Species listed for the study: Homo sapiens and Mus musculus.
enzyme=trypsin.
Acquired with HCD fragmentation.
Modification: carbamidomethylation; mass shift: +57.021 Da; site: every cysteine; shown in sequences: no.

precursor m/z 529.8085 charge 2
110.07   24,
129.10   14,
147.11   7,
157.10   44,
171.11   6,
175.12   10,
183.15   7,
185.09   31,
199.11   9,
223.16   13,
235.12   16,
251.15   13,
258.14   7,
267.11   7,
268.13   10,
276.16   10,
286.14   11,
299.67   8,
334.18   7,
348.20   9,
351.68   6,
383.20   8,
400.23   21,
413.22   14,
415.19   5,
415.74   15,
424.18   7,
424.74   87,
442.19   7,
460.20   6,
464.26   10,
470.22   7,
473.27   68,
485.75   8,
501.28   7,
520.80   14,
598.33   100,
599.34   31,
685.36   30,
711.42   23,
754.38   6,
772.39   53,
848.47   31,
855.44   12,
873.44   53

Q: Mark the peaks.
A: 147.11 y1+ +K, 276.16 y2+ +E, 413.22 y3+ +H, 598.33 y5+ +GK, 299.67 y5++, 711.42 y6+ +L, 848.47 y7+ +H, 424.74 y7++, 473.27 y8++ +P, 348.20 b3+ +LPH, 129.10 y1-H2O+, 258.14 y2-H2O+, 415.74 y7-H2O++, 464.26 y8-H2O++, 183.15 a2+, 520.80 parent-H2O++, 171.11 int. LG, 223.16 int. HL-CO, 235.12 int. PH, 251.15 int. HL, 267.11 int. HE, 110.07 imm(H)

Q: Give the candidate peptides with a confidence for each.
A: {"LPHLGKHEK": "firm"}

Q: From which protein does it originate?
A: Creatine kinase B-type (Ckb, Q04447, Mus musculus), residues 299 to 307.

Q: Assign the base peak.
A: The annotation at m/z 598.33 is y5+, which stands for the last 5 residues (GKHEK), charge 1+.

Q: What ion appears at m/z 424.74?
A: m/z 424.74 is due to y7++, that is, the last 7 residues (HLGKHEK), charge 2+.

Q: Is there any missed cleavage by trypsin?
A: missed=1; after K6.